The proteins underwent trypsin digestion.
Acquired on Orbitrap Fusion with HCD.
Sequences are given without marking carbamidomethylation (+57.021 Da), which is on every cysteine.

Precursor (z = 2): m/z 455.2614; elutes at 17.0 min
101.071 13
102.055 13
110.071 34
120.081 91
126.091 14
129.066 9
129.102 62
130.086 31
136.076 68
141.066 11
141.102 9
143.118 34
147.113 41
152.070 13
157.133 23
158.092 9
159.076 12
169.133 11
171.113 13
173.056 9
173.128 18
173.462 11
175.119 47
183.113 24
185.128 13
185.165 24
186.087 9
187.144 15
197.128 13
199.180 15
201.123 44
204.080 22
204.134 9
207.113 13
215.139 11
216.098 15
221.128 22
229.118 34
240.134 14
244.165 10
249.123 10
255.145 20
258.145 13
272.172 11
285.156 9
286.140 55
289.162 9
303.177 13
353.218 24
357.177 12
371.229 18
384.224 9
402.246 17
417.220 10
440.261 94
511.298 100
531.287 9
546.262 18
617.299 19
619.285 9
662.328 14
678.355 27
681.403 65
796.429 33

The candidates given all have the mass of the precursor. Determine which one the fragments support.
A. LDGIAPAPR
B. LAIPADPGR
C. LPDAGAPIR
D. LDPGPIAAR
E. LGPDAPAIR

A

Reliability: 99%
Peak annotations: y1-NH3 (158.092); y1 (175.119); a2 (201.123); b2 (229.118); int APA (240.134); y2-NH3 (255.145); a3 (258.145); y2 (272.172); b3 (286.140); int IAPA (353.218); int DGIA (357.177); y4 (440.261); y5 (511.298); y7 (681.403); y8 (796.429)